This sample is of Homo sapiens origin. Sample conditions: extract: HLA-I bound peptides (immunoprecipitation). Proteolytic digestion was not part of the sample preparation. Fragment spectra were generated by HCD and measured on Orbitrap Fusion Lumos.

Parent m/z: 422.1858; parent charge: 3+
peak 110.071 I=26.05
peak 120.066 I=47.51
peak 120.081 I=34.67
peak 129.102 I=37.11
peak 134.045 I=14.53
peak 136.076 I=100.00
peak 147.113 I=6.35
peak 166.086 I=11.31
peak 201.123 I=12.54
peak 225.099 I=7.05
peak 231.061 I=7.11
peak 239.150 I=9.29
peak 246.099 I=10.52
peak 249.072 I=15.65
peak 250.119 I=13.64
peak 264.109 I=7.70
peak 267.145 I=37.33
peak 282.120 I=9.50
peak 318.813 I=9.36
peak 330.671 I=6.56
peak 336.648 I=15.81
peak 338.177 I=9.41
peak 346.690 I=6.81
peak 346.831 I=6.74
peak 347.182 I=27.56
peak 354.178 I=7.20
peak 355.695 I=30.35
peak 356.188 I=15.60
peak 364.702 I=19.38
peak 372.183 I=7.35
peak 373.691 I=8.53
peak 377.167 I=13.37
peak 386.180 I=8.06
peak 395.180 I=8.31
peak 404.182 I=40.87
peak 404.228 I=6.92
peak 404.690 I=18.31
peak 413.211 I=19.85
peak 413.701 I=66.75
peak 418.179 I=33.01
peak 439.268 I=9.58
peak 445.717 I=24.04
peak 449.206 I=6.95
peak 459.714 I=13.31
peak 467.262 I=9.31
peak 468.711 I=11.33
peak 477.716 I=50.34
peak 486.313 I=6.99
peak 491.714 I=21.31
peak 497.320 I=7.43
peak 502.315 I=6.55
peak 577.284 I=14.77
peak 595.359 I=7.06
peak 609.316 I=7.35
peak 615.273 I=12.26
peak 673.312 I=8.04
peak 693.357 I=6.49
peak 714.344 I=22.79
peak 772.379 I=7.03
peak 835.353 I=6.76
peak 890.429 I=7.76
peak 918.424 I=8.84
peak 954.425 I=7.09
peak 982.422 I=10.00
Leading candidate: GSHSM[+15.9949]RYFYT
Probability: 0.99
Calculated mass: 1263.5343 Da
Explained intensity: 30%
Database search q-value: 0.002
Species: Homo sapiens
Observed mass: 1263.536 Da
Annotated peaks:
- 120.066: y1
- 282.120: b3
- 336.648: b6^2+
- 835.353: b7
- 418.179: b7^2+
- 982.422: b8
- 491.714: b8^2+
- 264.109: b3-H2O
- 918.424: b8-CH4SO
- 954.425: a8
- 110.071: H immonium
- 120.081: F immonium
- 136.076: Y immonium